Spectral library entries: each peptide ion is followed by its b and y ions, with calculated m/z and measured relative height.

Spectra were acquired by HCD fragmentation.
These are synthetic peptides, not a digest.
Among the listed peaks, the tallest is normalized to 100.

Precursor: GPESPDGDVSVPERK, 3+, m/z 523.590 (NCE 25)
m/z 599.807: 100 = y11²⁺
m/z 643.323: 77 = y12²⁺
m/z 529.309: 56 = y4
m/z 707.844: 47 = y13²⁺
m/z 155.081: 21 = b2
m/z 284.124: 17 = b3
m/z 265.158: 15 = y4²⁺
m/z 371.156: 15 = b4
m/z 715.410: 13 = y6
m/z 755.284: 9 = b8
m/z 941.385: 6 = b10
m/z 407.743: 6 = y7²⁺
m/z 628.378: 6 = y5
m/z 493.767: 6 = y9²⁺
m/z 551.280: 4 = y10²⁺
m/z 854.353: 4 = b9
m/z 358.208: 4 = y6²⁺
m/z 303.214: 3 = y2
m/z 814.478: 3 = y7
m/z 314.692: 2 = y5²⁺
m/z 986.527: 2 = y9
m/z 1040.453: 2 = b11
m/z 640.257: 1 = b7
m/z 152.111: 1 = y2²⁺
m/z 1101.553: 1 = y10
m/z 432.257: 1 = y3
m/z 147.113: 1 = y1

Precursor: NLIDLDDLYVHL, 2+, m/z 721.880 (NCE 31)
m/z 269.161: 100 = y2
m/z 228.134: 91 = b2
m/z 1102.542: 73 = y9
m/z 1215.626: 50 = y10
m/z 341.218: 38 = b3
m/z 987.515: 28 = y8
m/z 368.229: 28 = y3
m/z 874.430: 22 = y7
m/z 531.293: 20 = y4
m/z 759.404: 16 = y6
m/z 644.377: 15 = y5
m/z 456.245: 10 = b4
m/z 132.102: 10 = y1

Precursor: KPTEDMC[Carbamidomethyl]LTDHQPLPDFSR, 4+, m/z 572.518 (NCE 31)
m/z 621.299: 100 = y5
m/z 728.813: 88 = b12²⁺
m/z 409.219: 22 = y3
m/z 311.153: 16 = y5²⁺
m/z 664.784: 14 = b11²⁺
m/z 702.313: 10 = b6
m/z 571.272: 9 = b5
m/z 524.246: 9 = y4
m/z 831.436: 8 = y7
m/z 862.343: 8 = b7
m/z 777.340: 5 = b13²⁺
m/z 175.119: 4 = y1
m/z 656.818: 4 = y11²⁺
m/z 713.360: 3 = y12²⁺
m/z 1328.561: 3 = b11
m/z 833.882: 3 = b14²⁺
m/z 226.155: 3 = b2
m/z 1191.502: 2 = b10
m/z 431.675: 2 = b7²⁺
m/z 793.375: 1 = y13²⁺
m/z 262.151: 1 = y2
m/z 538.741: 1 = b9²⁺
m/z 975.427: 1 = b8
m/z 959.495: 1 = y8
m/z 286.140: 1 = b5²⁺
m/z 548.780: 1 = y9²⁺
m/z 606.294: 1 = y10²⁺
m/z 1076.475: 1 = b9
m/z 456.245: 1 = b4
m/z 351.660: 1 = b6²⁺
m/z 734.383: 1 = y6
m/z 327.203: 1 = b3
m/z 488.217: 1 = b8²⁺
m/z 486.211: 1 = b12³⁺